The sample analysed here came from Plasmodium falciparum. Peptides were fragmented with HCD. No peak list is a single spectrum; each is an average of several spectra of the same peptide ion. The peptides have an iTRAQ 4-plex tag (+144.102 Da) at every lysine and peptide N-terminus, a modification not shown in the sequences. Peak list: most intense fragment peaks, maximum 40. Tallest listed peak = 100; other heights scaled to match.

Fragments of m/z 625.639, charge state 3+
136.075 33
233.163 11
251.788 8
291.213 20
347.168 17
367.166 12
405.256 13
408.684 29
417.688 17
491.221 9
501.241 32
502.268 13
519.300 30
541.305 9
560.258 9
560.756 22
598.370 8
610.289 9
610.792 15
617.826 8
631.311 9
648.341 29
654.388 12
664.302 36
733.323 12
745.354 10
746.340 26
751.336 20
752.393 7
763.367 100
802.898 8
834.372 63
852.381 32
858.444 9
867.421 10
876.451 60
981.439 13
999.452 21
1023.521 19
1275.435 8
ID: SDPGYSTFIDENNK
Estimated probability: 0.99
Calculated monoisotopic mass: 1873.8938 Da
Explained intensity: 75%
Backbone bonds with an ion: 11 of 13
Annotated peaks: 136.075 imm Y, 291.213 y1, 347.168 b2, 405.256 y2, 501.241 b4, 502.268 y3-NH3, 519.300 y3, 631.311 y4-NH3, 648.341 y4, 664.302 b5, 733.323 b6-H2O, 745.354 y5-H2O, 746.340 y5-NH3, 751.336 b6, 763.367 y5, 834.372 b7-H2O, 852.381 b7, 858.444 y6-H2O, 876.451 y6, 981.439 b8-H2O, 999.452 b8, 1023.521 y7